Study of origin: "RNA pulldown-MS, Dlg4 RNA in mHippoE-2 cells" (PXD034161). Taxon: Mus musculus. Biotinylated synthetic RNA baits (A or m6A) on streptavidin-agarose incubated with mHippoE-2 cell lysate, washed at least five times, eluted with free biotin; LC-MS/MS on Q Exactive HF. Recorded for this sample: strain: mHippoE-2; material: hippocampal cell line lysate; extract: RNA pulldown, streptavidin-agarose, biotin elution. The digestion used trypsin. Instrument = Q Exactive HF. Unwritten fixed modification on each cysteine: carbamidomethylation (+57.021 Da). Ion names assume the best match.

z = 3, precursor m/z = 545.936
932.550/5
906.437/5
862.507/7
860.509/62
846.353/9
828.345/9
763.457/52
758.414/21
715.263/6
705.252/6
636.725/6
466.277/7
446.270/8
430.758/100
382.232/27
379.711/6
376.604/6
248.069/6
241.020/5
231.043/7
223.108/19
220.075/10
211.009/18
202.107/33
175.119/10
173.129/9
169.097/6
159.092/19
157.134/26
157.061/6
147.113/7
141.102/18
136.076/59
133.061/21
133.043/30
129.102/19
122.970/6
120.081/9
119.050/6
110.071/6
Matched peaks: imm. H at 110.071, a1 at 133.043, int AP-CO at 141.102, int AP at 169.097, y1 at 175.119, a2 at 220.075, b2 at 248.069, y6(2+) at 382.232, y7(2+) at 430.758, y8(2+) at 466.277, b7 at 705.252, y6 at 763.457, y7 at 860.509
Interpretation: CSDGDGLAPPQHLIR, probability 0.90
Modified residues: only the fixed ones
Chemical formula: C68H110N22O23S
Theoretical neutral mass: 1634.7835 Da
Share of listed intensity explained: 49%
Cleavages seen: 5 of 14
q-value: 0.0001
Measured neutral mass: 1634.786 Da